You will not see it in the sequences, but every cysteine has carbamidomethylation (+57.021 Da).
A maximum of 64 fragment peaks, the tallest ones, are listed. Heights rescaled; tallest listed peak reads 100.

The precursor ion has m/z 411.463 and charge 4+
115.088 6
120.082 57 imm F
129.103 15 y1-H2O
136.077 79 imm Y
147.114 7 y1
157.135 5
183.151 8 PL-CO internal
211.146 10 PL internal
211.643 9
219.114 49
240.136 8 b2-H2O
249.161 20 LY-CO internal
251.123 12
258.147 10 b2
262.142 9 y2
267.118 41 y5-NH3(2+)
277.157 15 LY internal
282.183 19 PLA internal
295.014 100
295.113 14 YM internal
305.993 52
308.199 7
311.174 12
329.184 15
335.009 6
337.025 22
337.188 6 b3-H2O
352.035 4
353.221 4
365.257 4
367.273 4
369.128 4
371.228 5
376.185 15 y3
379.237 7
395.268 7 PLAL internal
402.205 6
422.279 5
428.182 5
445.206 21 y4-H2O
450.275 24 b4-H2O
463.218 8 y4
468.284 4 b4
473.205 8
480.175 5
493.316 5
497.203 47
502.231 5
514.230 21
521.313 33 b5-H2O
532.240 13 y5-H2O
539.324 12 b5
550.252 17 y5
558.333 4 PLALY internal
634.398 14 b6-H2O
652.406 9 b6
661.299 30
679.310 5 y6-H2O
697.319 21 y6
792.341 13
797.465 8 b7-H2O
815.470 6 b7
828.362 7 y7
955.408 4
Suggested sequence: EKPLALYMFSSNDK [high]
Molecular formula: C74H115N17O23S | Monoisotopic mass: 1641.8072 Da | Cleavages seen: 11 of 13 | Observed mass: 1641.823 Da

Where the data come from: Organism: Homo sapiens. The digest was prepared with trypsin. Fragmentation used: HCD.